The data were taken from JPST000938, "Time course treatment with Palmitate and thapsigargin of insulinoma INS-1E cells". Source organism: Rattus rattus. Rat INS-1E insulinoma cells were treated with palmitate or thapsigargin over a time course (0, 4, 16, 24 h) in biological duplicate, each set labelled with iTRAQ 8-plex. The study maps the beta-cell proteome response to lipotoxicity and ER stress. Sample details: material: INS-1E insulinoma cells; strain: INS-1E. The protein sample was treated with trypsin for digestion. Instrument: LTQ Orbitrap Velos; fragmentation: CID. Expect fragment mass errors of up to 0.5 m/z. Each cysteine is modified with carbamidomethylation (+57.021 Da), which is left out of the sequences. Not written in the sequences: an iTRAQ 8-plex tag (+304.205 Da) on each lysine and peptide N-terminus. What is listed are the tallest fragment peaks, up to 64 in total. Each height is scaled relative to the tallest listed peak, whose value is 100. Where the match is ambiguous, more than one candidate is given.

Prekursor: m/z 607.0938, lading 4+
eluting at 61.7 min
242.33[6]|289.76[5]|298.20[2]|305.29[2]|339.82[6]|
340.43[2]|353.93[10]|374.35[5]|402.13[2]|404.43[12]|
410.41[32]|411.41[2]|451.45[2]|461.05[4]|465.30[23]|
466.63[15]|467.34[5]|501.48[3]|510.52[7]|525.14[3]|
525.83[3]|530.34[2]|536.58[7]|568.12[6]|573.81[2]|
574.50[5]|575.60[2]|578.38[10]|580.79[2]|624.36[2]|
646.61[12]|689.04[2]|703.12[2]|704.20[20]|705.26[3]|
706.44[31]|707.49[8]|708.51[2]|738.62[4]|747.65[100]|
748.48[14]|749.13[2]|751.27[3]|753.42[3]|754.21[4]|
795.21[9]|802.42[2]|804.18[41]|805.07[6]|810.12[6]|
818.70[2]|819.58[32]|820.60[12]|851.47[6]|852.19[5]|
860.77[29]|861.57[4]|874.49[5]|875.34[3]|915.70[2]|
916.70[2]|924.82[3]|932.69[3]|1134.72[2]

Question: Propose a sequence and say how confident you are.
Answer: {"CLQLLSDLEELEAKR": "99%"}

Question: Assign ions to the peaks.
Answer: 339.82: y3++ | 353.93: b3++ | 404.43: y4++ | 410.41: b4++ | 465.30: b1 | 578.38: b2 | 646.61: y8++ | 689.04: b9++ | 704.20: y9++ | 706.44: b3 | 707.49: b3 13C | 747.65: y10++ | 753.42: b10++ | 795.21: y11-H2O++ | 802.42: b4-NH3 | 804.18: y11++ | 810.12: b11++ | 819.58: b4 | 820.60: b4 13C | 860.77: y12++ | 874.49: b12++ | 924.82: y13++ | 932.69: b5 | 1134.72: b7